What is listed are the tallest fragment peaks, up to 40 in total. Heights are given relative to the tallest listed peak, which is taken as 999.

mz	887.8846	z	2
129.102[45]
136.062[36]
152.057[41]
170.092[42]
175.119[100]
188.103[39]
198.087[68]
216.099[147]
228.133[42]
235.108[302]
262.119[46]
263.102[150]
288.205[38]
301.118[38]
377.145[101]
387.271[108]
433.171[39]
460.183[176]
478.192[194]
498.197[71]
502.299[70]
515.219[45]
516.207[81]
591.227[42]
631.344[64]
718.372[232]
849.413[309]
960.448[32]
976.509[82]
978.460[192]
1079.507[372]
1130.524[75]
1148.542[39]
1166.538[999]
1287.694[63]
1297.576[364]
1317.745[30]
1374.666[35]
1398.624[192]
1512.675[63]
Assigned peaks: y_1 175.119, internal NT-CO 188.103, internal NT-H2O 198.087, internal NT 216.099, a_2 235.108, internal FN 262.119, b_2 263.102, y_2 288.205, b_3 377.145, y_3 387.271, b_4-H2O 460.183, b_4 478.192, y_4 502.299, b_5-H2O 591.227, y_5 631.344, y_6 718.372, y_7 849.413, y_8-H2O 960.448, y_8 978.460, y_9 1079.507, y_10 1166.538, y_11 1297.576, y_12 1398.624, y_13 1512.675
Best match: DFNTMSTEMSEDVIR
Estimated probability: 99%
Chemical formula: C72H115N19O29S2; Monoisotopic mass: 1773.7550 Da; Precursor mass error: -0.2 ppm; Matched intensity: 85%; Cleavages seen: 13 of 14; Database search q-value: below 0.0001; Organism: Staphylococcus aureus; Observed mass: 1773.755 Da; Order taken from the database: D1-F2

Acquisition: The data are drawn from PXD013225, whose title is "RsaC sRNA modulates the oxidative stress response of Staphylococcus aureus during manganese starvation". Source species: Staphylococcus aureus. The study examines how the atypical small RNA RsaC of Staphylococcus aureus controls the oxidative stress response, manganese import and nutritional immunity. Label-free proteomics compared cytoplasmic proteins of tested strains grown for 6 h in BHI or in manganese-depleted (chelex-treated) BHI with or without added MnCl2. The sample: material: cytoplasmic proteins; method: label-free nanoLC-MS/MS. Proteolysis was carried out with trypsin.